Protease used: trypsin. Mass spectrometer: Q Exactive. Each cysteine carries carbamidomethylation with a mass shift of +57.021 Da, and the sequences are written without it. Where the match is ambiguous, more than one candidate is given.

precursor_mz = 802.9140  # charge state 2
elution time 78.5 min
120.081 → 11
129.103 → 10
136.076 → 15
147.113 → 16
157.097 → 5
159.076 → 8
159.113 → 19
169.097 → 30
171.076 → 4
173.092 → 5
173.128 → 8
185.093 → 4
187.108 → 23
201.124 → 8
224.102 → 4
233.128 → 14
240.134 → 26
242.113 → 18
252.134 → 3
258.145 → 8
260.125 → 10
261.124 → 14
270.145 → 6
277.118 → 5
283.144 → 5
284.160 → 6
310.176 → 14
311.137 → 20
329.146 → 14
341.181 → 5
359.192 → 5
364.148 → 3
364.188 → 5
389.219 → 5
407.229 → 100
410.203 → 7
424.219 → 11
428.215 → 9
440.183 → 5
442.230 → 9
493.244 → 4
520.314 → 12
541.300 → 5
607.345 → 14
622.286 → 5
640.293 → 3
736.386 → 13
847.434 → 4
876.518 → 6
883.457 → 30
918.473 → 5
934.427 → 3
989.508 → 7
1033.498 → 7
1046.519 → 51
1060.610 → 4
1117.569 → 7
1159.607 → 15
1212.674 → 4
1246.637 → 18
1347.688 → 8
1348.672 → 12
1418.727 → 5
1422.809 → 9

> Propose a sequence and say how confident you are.
VSATSIYFESLPYK
Estimated confidence: 99%
Alternative assignments: nothing close

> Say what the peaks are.
407.229 is y3, 1046.519 is y8, 169.097 is b2-H2O, 883.457 is y7, 240.134 is b3-H2O, 187.108 is b2, 311.137 is int YF, 159.113 is a2, 242.113 is int SAT-H2O, 1246.637 is y10, 147.113 is y1, 136.076 is Y immonium, 1159.607 is y9, 233.128 is int PY-CO, 261.124 is int PY, 310.176 is y2, 607.345 is y5, 736.386 is y6, 520.314 is y4, 120.081 is F immonium, 129.103 is y1-H2O, 260.125 is int SAT, 442.230 is y7++, 428.215 is b5-H2O, 201.124 is int SI, 1347.688 is y11, 159.076 is int SA, 173.128 is int SI-CO, 258.145 is b3, 359.192 is b4, 541.300 is b6-H2O, 1418.727 is y12, 173.092 is int AT, 277.118 is int FE, 341.181 is b4-H2O, 440.183 is int YFE, 389.219 is y3-H2O, 283.144 is int YF-CO, 364.188 is int SIY, 364.148 is int FES

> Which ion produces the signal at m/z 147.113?
m/z 147.113 represents y1, namely the last residue (K), charge 1+.

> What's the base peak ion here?
m/z 407.229, ion y3, the last 3 residues (PYK), charge 1+.

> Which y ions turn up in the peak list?
y1, y2, y3, y4, y5, y6, y7, y8, y9, y10, y11 and y12.